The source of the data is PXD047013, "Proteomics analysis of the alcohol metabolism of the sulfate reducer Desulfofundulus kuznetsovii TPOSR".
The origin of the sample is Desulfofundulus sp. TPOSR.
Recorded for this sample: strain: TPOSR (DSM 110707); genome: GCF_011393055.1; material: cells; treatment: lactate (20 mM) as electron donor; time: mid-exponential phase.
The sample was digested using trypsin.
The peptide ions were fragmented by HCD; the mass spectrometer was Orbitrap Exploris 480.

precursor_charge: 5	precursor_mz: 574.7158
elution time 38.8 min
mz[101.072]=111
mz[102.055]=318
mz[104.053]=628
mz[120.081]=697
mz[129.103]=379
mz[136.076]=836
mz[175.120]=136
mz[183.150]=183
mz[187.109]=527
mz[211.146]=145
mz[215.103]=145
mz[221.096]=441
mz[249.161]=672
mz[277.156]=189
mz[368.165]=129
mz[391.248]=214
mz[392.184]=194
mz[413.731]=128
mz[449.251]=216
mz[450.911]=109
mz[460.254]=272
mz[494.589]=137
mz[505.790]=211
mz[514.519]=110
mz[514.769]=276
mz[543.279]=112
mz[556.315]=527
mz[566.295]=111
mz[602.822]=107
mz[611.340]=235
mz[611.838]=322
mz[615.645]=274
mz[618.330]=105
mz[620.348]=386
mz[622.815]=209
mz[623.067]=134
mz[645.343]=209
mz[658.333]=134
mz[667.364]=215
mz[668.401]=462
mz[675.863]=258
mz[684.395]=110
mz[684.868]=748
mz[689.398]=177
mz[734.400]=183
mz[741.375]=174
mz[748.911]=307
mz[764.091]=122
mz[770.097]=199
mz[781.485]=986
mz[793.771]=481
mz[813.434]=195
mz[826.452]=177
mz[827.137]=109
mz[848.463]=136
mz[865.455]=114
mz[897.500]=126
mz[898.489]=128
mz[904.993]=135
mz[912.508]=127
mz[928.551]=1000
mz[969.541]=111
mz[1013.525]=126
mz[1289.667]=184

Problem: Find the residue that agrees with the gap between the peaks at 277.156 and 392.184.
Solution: Peak-to-peak difference 115.028; matches aspartate (D), residue mass 115.027.

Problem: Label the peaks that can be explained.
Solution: 175.120 y1, 460.254 y4, 689.398 y6, 826.452 y7, 413.731 y7 2+, 897.500 y8, 449.251 y8 2+, 505.790 y9 2+, 556.315 y10 2+, 620.348 y11 2+, 684.868 y12 2+, 734.400 y13 2+, 848.463 y15 2+, 904.993 y16 2+, 770.097 y20 3+, 793.771 y21 3+, 277.156 b2, 392.184 b3, 1289.667 b11, 645.343 b11 2+, 611.340 y11-H2O 2+, 611.838 y11-NH3 2+, 675.863 y12-H2O 2+, 249.161 a2, 187.109 internal-DV-CO, 215.103 internal-DV, 101.072 imm. Q, 102.055 imm. E, 136.076 imm. Y

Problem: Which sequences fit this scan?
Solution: LYDVAEEIKLDIVEQTLAHTKPTSR 99%

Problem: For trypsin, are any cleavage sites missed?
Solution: 1, namely after K9.